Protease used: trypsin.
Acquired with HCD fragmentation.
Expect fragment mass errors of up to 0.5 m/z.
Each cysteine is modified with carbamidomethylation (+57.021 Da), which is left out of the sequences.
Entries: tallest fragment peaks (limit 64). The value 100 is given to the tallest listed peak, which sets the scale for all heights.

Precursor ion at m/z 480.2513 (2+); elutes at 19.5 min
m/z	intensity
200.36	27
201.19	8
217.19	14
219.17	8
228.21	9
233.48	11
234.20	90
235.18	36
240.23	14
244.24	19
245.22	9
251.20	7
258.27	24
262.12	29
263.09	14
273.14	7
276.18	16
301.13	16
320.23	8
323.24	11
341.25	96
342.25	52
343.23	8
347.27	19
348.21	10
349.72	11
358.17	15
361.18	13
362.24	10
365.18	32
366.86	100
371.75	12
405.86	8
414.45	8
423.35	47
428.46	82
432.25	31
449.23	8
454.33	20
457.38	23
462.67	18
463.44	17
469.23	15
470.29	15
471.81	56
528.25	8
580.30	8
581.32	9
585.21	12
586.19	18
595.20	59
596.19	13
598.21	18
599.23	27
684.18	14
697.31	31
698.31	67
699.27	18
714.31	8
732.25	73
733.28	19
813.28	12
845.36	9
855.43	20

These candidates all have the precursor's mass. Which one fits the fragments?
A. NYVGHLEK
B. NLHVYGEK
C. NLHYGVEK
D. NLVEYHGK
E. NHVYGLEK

NLHYGVEK, option C. b and y ions that find a matching peak: 7 for A, 11 for B, 14 for C, 7 for D and 6 for E.

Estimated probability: 99%
Ions assigned: b2 = 228.21, y2 = 276.18, b3-H2O = 347.27, b3 = 365.18, y6²⁺ = 366.86, y7²⁺ = 423.35, y4 = 432.25, b4 = 528.25, b5 = 585.21, y5 = 595.20, y5 13C = 596.19, b6 = 684.18, y6-H2O = 714.31, y6 = 732.25, y6 13C = 733.28, b7 = 813.28, y7 = 845.36